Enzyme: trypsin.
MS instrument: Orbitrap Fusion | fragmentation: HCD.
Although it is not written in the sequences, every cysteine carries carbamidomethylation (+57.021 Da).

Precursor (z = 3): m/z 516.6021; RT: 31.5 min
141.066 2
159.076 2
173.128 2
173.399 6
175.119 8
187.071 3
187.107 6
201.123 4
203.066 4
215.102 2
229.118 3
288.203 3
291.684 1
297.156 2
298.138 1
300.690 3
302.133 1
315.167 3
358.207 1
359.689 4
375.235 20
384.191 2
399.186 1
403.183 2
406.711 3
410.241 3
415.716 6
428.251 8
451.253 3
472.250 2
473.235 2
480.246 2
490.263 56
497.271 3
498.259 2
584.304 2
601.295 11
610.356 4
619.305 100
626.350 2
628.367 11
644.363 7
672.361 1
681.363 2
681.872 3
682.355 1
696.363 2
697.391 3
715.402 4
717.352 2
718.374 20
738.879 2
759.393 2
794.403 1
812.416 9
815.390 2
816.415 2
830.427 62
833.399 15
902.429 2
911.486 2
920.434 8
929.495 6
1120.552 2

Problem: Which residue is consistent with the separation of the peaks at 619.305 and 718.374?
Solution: It works out to 99.069, which fits valine (V) (residue mass 99.068).

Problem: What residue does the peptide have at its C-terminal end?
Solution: Arginine (R).

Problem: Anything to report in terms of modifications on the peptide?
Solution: No, nothing to report.

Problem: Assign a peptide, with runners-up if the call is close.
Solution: ADKISLSDVEDSIR
How sure: very strong, 99%

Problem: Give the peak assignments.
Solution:
175.119  y1
288.203  y2
375.235  y3
490.263  y4
619.305  y5
718.374  y6
359.689  y6 2+
833.399  y7
920.434  y8
1120.552  y10
681.363  y12 2+
738.879  y13 2+
187.071  b2
315.167  b3
428.251  b4
628.367  b6
715.402  b7
358.207  b7 2+
830.427  b8
415.716  b8 2+
929.495  b9
472.250  y4-H2O
473.235  y4-NH3
601.295  y5-H2O
815.390  y7-H2O
902.429  y8-H2O
672.361  y12-H2O 2+
297.156  b3-H2O
298.138  b3-NH3
410.241  b4-H2O
497.271  b5-H2O
498.259  b5-NH3
610.356  b6-H2O
697.391  b7-H2O
812.416  b8-H2O
406.711  b8-H2O 2+
911.486  b9-H2O
159.076  a2
173.128  int. IS-CO
187.107  int. DV-CO
201.123  int. IS
203.066  int. SD
215.102  int. DV
229.118  int. VE
302.133  int. SDV
403.183  int. SLSD